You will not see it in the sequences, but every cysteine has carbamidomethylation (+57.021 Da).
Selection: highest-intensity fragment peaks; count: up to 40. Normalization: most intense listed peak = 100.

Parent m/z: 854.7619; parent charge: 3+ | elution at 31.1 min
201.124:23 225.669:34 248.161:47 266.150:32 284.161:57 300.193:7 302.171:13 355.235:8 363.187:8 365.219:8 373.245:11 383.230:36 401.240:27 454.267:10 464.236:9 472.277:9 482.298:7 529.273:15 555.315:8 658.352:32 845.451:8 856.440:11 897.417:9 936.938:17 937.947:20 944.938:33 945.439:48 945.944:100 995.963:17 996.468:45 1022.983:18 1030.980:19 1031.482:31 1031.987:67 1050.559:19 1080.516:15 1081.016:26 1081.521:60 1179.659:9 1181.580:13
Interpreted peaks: 945.944 = y17^2; 1031.987 = y19^2; 1081.521 = y20^2; 284.161 = b3-H2O; 248.161 = y2; 996.468 = y18^2; 383.230 = b4-H2O; 401.240 = b4; 201.124 = b2; 1022.983 = y19-H2O^2; 936.938 = y17-H2O^2; 1181.580 = y22^2; 302.171 = b3; 373.245 = a4; 464.236 = y4; 363.187 = y3; 482.298 = b5-H2O; 300.193 = internal TVV
Call: VTTVVATP[Oxidation]GQGPDRPQEVSYTDTK (outside chance) or VTTVVATPGQGPDRP[Oxidation]QEVSYTDTK (outside chance) or VTTVVATPGQGP[Oxidation]DRPQEVSYTDTK (outside chance)
Precursor neutral mass: 2561.264 Da

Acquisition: Sample species: Homo sapiens. FASP digestion: DTT reduction, iodoacetamide alkylation, overnight trypsin; CZE-MS/MS or nanoRPLC (C18, 70 min gradient) coupled to Orbitrap Exploris 480, DDA; search with variable phosphorylation, ptmRS localization. The sample: material: recombinant tau protein; treatment: GSK3β in vitro phosphorylation; tau isoform: 0N3R. Proteins were digested with trypsin. Spectra were recorded on Orbitrap Exploris 480 using HCD fragmentation.